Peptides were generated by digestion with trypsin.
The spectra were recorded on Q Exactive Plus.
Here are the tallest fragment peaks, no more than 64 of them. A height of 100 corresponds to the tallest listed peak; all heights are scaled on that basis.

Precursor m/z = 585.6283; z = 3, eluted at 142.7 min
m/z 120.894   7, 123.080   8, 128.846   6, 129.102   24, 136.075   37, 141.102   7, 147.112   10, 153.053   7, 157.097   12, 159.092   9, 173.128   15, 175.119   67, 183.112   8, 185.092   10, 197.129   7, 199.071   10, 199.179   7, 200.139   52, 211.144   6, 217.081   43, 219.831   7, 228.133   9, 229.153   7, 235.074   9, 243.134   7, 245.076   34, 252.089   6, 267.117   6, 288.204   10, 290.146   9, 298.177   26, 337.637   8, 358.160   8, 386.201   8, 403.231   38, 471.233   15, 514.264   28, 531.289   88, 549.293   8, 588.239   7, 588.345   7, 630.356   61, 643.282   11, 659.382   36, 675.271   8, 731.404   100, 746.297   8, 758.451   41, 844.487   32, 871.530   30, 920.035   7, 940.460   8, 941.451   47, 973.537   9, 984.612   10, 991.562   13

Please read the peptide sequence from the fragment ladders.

The precursor appears at m/z 585.6283 with charge 3+; its neutral mass is 1753.863 Da.

In the y series, reading runs from the C-terminus and begins at water plus a proton (19.018):
y1 175.119: +156.101 = R
y2 290.146: +115.027 = D
y3 403.231: +113.085 = L/I
y4 531.289: +128.058 = Q
y5 630.356: +99.067 = V
y6 731.404: +101.048 = T
y7 844.487: +113.083 = L/I
y8 991.562: +147.075 = F
Whole peptide (MH+) minus the last y ion: 763.31 = a stretch of undetermined residues

b-ion ladder, read starting at the N-terminus, from a single proton (1.007):
b2 245.076: +244.069 = a gap that may be D + E, or M(+15.99) + P (this step gives no order)
b3 358.160: +113.084 = L/I

From b 358.160, y 991.562 and the neutral mass: 406.16 = a stretch of undetermined residues

Together the steps give <244.069>L<406.16>FLTVQLDR, with each open stretch written as its mass. Read L as L or I.

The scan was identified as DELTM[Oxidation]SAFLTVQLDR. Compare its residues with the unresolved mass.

DE weighs 244.070, for the gap of 244.069.
TM[Oxidation]SA weighs 406.152, for the gap of 406.16.
Total: 1753.856 Da calculated, 1753.863 Da from the precursor.

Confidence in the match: confident
Assigned peaks: 175.119 -> y1, 200.139 -> int VQ-CO, 217.081 -> a2, 228.133 -> int VQ, 235.074 -> int M[Oxidation]S, 243.134 -> int EL, 245.076 -> b2, 290.146 -> y2, 358.160 -> b3, 386.201 -> y3-NH3, 403.231 -> y3, 514.264 -> y4-NH3, 531.289 -> y4, 588.239 -> b5-H2O, 630.356 -> y5, 675.271 -> b6-H2O, 731.404 -> y6, 746.297 -> b7-H2O, 844.487 -> y7, 973.537 -> y8-H2O, 991.562 -> y8